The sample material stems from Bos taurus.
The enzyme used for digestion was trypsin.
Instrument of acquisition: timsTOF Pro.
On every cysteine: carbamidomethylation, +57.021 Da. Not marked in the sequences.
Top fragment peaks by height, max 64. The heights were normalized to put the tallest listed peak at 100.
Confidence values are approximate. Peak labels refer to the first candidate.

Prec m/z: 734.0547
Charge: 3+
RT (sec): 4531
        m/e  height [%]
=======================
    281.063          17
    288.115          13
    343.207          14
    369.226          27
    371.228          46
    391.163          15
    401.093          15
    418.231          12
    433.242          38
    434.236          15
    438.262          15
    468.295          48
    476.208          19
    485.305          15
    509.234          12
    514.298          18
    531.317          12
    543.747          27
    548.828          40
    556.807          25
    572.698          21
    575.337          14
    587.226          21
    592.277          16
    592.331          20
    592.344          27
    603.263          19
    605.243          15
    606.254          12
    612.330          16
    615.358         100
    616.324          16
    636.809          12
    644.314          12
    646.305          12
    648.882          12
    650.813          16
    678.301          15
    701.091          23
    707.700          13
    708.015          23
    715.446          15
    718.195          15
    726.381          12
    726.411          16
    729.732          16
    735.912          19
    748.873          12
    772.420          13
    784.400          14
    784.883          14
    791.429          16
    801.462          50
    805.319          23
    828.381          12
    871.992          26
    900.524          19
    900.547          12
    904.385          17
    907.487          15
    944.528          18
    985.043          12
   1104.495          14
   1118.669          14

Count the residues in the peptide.
The peptide has 21 residues.

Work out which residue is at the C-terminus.
Arginine [R].

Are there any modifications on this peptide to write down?
No modifications to list.

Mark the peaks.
[(369.226, "y3 +PPR"), (468.295, "y4 +V"), (615.358, "y5 +F"), (801.462, "y7 +SV"), (900.524, "y8 +V"), (548.828, "y10^2+ +PV"), (592.344, "y11^2+ +S"), (648.882, "y12^2+ +L"), (605.243, "b6"), (805.319, "b8 +AE"), (904.385, "b9 +V"), (1104.495, "b11 +LS"), (587.226, "b6-18"), (433.242, "VSVF internal")]

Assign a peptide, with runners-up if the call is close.
ATSESEAEVLSPVVSVFVPPR
Certainty: 0.99
Runners-up: n/a

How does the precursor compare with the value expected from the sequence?
With a calculated m/z of 734.0547, the error comes to 0.0 ppm.

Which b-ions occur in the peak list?
b6, b8, b9 and b11.

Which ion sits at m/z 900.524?
The ion observed at m/z 900.524 is y8. It represents the last 8 residues (VSVFVPPR), charge 1+.